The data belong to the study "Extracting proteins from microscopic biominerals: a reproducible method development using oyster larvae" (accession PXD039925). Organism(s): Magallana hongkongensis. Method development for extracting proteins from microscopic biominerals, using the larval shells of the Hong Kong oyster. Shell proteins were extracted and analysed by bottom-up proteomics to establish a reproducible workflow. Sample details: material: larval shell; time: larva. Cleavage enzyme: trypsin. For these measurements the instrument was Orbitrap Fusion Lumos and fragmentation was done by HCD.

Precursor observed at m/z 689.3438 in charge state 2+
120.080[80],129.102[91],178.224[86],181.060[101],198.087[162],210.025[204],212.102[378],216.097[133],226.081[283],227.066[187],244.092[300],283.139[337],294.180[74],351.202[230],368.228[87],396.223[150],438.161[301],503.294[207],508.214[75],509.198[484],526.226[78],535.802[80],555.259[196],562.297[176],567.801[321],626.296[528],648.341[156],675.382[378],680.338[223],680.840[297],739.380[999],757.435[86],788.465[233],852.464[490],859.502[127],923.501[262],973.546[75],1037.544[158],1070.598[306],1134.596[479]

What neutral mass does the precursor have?
Neutral mass = 2 × (m/z − 1.00728) = 1376.673 Da.

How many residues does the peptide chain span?
It has 12 residues.

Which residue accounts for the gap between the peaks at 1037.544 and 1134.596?
The match is proline (P): gap 97.052, residue mass 97.053.

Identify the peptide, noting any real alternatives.
* QDPNAILANM[Oxidation]FK (99%)

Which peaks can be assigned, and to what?
* 294.180 = y2
* 555.259 = y4
* 626.296 = y5
* 739.380 = y6
* 852.464 = y7
* 923.501 = y8
* 1037.544 = y9
* 1134.596 = y10
* 567.801 = y10++
* 244.092 = b2
* 526.226 = b5
* 129.102 = y1-H2O
* 562.297 = y5-CH4SO
* 675.382 = y6-CH4SO
* 788.465 = y7-CH4SO
* 859.502 = y8-CH4SO
* 973.546 = y9-CH4SO
* 1070.598 = y10-CH4SO
* 535.802 = y10-CH4SO++
* 226.081 = b2-H2O
* 227.066 = b2-NH3
* 438.161 = b4-NH3
* 508.214 = b5-H2O
* 509.198 = b5-NH3
* 216.097 = a2
* 680.338 = parent-H2O++
* 212.102 = int PN
* 283.139 = int PNA
* 396.223 = int PNAI
* 120.080 = immonium F
* 680.840 = parent-H2O++ iso1

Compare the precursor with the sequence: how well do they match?
The computed m/z is 689.3452; the error is therefore -2.0 ppm.